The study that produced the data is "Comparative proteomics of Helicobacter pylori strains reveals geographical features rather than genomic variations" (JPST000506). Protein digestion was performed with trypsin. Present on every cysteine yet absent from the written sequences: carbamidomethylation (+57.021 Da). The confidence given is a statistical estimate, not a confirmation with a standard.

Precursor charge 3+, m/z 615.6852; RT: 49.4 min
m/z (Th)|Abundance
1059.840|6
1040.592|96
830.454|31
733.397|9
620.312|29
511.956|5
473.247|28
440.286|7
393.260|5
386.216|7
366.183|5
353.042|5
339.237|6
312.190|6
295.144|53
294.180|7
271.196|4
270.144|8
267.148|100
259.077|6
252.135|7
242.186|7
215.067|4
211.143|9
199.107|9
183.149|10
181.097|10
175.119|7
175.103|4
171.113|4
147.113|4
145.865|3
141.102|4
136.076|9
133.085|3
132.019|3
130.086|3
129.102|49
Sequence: FFAPTIKPLPLFSPNR
ID confidence: 0.99
Mods: none; Theoretical neutral mass: 1844.0349 Da; Precursor mass error: -0.6 ppm; Backbone bonds with an ion: 9 of 15; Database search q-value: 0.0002; Neutral mass: 1844.034 Da; Stretches of unproven order: P4-K7, P8-L9, P14-N15
Peak identities:
  171.11 int PT-CO
  175.12 y1+
  181.10 int PT-H2O
  183.15 int PL-CO
  199.11 int PT
  211.14 int PL
  242.19 int IK
  252.14 int APT-H2O
  267.15 a2+
  270.14 int APT
  294.18 int PTI-H2O
  295.14 b2+
  312.19 int PTI
  339.24 int IKP
  366.18 b3+
  386.22 y3+
  440.29 int PTIK
  473.25 y4+
  620.31 y5+
  733.40 y6+
  830.45 y7+
  1040.59 y9+